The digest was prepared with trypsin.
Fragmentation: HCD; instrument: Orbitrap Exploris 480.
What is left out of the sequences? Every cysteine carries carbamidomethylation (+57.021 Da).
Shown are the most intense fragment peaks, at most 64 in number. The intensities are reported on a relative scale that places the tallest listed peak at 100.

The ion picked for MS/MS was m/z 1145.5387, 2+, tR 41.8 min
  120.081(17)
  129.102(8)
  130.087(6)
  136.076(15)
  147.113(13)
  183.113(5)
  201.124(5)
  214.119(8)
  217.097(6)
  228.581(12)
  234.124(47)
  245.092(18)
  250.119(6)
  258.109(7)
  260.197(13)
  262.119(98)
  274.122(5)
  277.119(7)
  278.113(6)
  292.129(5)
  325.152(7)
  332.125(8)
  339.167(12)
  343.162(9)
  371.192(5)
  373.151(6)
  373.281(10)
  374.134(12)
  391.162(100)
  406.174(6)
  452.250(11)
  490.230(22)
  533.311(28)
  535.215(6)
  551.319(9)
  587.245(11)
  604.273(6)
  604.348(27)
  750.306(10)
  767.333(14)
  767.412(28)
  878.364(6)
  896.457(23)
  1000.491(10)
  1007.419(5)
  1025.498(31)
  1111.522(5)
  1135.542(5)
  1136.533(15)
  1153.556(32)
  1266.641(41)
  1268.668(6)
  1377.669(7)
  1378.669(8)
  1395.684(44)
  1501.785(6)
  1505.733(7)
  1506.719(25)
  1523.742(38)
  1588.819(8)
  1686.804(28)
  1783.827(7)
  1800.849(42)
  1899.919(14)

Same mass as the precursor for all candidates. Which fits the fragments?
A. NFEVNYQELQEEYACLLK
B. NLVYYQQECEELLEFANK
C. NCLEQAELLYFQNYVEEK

Option A: NFEVNYQELQEEYACLLK.

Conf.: 0.99
Annotated peaks:
m/z 120.08: F immonium
m/z 129.10: y1-18
m/z 130.09: y1-17
m/z 136.08: Y immonium
m/z 147.11: y1
m/z 214.12: internal-VN
m/z 234.12: a2
m/z 245.09: b2-17
m/z 250.12: internal-NY-28
m/z 258.11: internal-QE
m/z 260.20: y2
m/z 262.12: b2
m/z 274.12: internal-CL
m/z 277.12: internal-FE
m/z 278.11: internal-NY
m/z 292.13: internal-YQ
m/z 325.15: internal-EVN-18
m/z 343.16: internal-EVN
m/z 371.19: internal-QEL
m/z 373.15: b3-18
m/z 373.28: y3
m/z 374.13: b3-17
m/z 391.16: b3
m/z 406.17: internal-NYQ
m/z 490.23: b4
m/z 533.31: y4
m/z 535.22: internal-NYQE
m/z 587.25: b5-17
m/z 604.27: b5
m/z 604.35: y5
m/z 750.31: b6-17
m/z 767.33: b6
m/z 767.41: y6
m/z 878.36: b7-17
m/z 896.46: y7
m/z 1007.42: b8-17
m/z 1025.50: y8
m/z 1135.54: y9-18
m/z 1136.53: precursor-18^2+
m/z 1153.56: y9
m/z 1266.64: y10
m/z 1377.67: y11-18
m/z 1378.67: y11-17
m/z 1395.68: y11
m/z 1505.73: y12-18
m/z 1506.72: y12-17
m/z 1523.74: y12
m/z 1686.80: y13
m/z 1783.83: y14-17
m/z 1800.85: y14
m/z 1899.92: y15